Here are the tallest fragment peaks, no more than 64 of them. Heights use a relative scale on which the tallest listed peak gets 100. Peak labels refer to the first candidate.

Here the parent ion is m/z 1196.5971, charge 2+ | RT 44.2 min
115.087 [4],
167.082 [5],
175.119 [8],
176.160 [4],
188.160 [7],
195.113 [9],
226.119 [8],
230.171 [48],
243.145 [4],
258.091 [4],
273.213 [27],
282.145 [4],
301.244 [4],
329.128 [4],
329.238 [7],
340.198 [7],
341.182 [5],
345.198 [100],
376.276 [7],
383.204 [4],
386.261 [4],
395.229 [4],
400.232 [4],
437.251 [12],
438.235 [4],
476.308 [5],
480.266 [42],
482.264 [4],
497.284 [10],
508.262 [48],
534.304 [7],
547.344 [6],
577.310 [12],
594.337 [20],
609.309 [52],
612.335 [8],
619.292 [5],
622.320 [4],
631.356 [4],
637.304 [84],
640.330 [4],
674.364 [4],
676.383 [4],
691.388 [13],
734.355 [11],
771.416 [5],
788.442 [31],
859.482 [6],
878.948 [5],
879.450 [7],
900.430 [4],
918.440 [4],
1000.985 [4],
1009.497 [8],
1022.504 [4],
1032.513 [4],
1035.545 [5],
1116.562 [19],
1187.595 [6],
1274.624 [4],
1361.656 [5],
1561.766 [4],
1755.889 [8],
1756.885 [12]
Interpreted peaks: 175.119 y1 | 400.232 y3 | 497.284 y4 | 594.337 y5 | 691.388 y6 | 788.442 y7 | 859.482 y8 | 1116.562 y10 | 1187.595 y11 | 1274.624 y12 | 1361.656 y13 | 1561.766 y15 | 1755.889 y17 | 345.198 b1 | 508.262 b2 | 637.304 b3 | 734.355 b4 | 918.440 b6 | 383.204 y3-NH3 | 577.310 y5-NH3 | 674.364 y6-NH3 | 771.416 y7-NH3 | 619.292 b3-H2O | 900.430 b6-H2O | 480.266 a2 | 609.309 a3 | 195.113 int(PP) | 226.119 int(PQ) | 258.091 int(PC[Carbamidomethyl]) | 282.145 int(PPS) | 329.128 int(APC[Carbamidomethyl]) | 395.229 int(PPSL) | 482.264 int(PPSLS) | 230.171 tag ion | 1756.885 y17 M+1
Likeliest peptide: [TMT6plex]-DYEPPSLSSAPC[Carbamidomethyl]APPPPPQR, 99%
Molecular formula: C103[13C]4H163N26[15N]O33S
Calculated monoisotopic mass: 2391.1732 Da
Error: +2.7 ppm
Bond coverage: 17 of 19
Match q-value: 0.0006
Observed mass: 2391.180 Da
Order not fixed by the main ion series: P11-C12, P18-Q19

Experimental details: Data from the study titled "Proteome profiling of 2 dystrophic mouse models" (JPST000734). Taxon: Mus musculus. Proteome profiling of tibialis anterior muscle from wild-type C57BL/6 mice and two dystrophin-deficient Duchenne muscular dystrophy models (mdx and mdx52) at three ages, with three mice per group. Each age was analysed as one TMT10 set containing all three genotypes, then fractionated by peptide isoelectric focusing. Proteolysis was carried out with trypsin. Setup: Q Exactive, HCD.